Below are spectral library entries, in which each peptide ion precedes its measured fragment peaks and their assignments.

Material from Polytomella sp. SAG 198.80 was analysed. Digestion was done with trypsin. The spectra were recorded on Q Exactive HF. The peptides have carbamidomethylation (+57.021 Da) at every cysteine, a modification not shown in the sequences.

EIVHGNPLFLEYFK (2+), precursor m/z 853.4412
110.071 10 immonium H
120.081 13 immonium F
129.102 10 y1-H2O
130.086 3 y1-NH3
136.076 12 immonium Y
147.113 7 y1
159.086 9
175.086 5
175.115 11
183.149 4
210.025 3
211.143 3
212.102 4
215.139 9 a2
223.154 5
226.116 4
227.101 6
228.133 5
243.133 11 b2
251.149 7
254.145 3
256.166 3
261.157 6
278.114 4
286.137 7
294.180 11 y2
295.141 3
297.154 6
313.150 6
326.173 4
355.159 4
380.192 8
407.714 11
430.225 14
452.251 10
457.240 13 y3
462.735 42
471.742 39
487.222 7
493.270 18
514.279 13
521.277 10
528.284 42
529.294 9
550.331 10
568.292 9
586.289 14 y4
600.335 13 int PLFLE
602.342 15
630.330 59
650.318 17 b6
686.347 26
794.341 16
832.431 19
964.498 22
984.496 26
1007.524 48 b9
1029.560 37
1036.417 30
1056.554 68
1135.509 28
1227.619 45 y10
1249.652 47 b11
1272.560 100
Estimated confidence: high

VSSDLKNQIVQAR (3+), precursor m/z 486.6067
110.072 2
129.102 9
136.076 8
147.113 3
159.113 2 a2
175.120 4 y1
244.165 2
272.088 2 int SSD-H2O
290.098 3 int SSD
315.156 5
335.191 3
341.217 6 int QIV
355.200 3
371.226 3
372.224 3
374.214 3 y3
385.181 11
387.245 3
390.234 5
436.240 4
438.245 8
443.552 2
465.174 3
470.277 2 y8-NH3(2+)
473.284 13 y4
479.281 2
482.218 8
493.168 3
498.276 12
503.725 2
504.259 5
508.279 10
511.334 3
519.281 2
532.252 100
535.324 5 y9(2+)
539.328 5
541.319 7
553.291 2
570.320 21
586.365 6 y5
610.401 12
619.283 7
621.363 9
629.303 5
638.402 23
679.363 7
705.387 12
707.396 4
714.431 21 y6
720.442 5
733.375 22
735.385 6
741.443 15
759.395 9
769.431 15
798.460 5
805.464 4
828.469 72 y7
832.438 5
841.414 10
857.475 5
873.462 5
956.549 21 y8
Estimated confidence: very high